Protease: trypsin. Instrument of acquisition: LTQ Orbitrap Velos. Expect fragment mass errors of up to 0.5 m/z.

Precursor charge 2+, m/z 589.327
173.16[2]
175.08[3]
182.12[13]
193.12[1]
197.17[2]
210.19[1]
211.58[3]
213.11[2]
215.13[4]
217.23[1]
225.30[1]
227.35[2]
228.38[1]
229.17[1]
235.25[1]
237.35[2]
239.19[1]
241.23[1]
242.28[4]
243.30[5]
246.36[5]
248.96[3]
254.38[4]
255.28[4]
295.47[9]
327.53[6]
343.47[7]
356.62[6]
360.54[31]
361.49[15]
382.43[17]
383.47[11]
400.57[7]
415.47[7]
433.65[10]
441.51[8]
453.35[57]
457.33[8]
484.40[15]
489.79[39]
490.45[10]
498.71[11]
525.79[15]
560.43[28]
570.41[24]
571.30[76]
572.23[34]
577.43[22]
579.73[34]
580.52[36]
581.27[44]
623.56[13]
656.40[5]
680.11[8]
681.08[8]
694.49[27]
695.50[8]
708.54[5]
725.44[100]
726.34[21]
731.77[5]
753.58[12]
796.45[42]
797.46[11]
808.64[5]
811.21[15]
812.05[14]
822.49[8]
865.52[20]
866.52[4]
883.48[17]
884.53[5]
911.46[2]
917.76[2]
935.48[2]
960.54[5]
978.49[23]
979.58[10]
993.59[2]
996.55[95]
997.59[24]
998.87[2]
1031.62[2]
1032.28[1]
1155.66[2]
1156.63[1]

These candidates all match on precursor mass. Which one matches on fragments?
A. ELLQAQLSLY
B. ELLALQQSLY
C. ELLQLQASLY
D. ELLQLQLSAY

Choice C, ELLQLQASLY. The b and y ions that match come to 13 for A, 10 for B, 15 for C and 11 for D.

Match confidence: 0.99
Peak annotations:
- 182.12: y1
- 215.13: a2
- 453.35: y4
- 484.40: b4
- 580.52: precursor-H2O 2+
- 581.27: y5
- 694.49: y6
- 695.50: y6 iso1
- 708.54: b6-NH3
- 725.44: b6
- 726.34: b6 iso1
- 796.45: b7
- 797.46: b7 iso1
- 822.49: y7
- 865.52: b8-H2O
- 883.48: b8
- 884.53: b8 iso1
- 935.48: y8
- 978.49: b9-H2O
- 996.55: b9
- 997.59: b9 iso1